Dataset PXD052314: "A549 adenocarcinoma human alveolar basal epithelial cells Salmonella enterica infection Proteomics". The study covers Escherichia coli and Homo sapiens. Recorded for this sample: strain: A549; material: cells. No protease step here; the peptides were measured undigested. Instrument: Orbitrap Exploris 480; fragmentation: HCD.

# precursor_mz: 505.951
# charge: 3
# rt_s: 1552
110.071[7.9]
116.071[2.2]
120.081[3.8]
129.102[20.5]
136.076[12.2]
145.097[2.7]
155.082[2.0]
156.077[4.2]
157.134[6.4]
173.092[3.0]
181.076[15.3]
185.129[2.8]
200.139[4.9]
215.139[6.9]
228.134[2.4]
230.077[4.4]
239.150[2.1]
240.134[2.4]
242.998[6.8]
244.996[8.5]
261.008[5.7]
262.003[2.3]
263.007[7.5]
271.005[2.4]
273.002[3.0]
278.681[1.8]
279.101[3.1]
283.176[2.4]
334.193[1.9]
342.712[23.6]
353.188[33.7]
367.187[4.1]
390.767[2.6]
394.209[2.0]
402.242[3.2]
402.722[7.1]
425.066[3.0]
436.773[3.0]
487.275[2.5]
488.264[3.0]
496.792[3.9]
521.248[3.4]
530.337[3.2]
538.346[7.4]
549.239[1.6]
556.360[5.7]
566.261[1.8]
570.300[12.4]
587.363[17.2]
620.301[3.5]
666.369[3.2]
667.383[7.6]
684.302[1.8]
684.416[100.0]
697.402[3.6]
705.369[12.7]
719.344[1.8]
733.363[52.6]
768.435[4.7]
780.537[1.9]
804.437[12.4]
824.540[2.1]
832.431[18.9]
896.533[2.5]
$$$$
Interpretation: AIDRNYVPGKVRQ - 99%
Chemical formula: C66H110N22O19
Theoretical neutral mass: 1514.8318 Da
Share of listed intensity explained: 58%
Cleavages seen: 7 of 12
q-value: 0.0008
Source protein: Sorting nexin-12 (SNX12, Q9UMY4)
Position in protein: 150-162
Species: Homo sapiens
Observed mass: 1514.831 Da
Order not fixed by the main ion series: A1-I2, D3-N5, V11-Q13
Assigned peaks: y6 (684.416); b6 (733.363); y6²⁺ (342.712); b7 (832.431); y5 (587.363); a6 (705.369); a7 (804.437); b5 (570.300); immonium Y (136.076); y6-NH3 (667.383); int PGKVR (538.346); a2 (157.134); b6²⁺ (367.187); y11²⁺ (666.369); y3 (402.242); y4 (530.337); b2 (185.129); int PGK (283.176); int PG (155.082); int DRNY (549.239)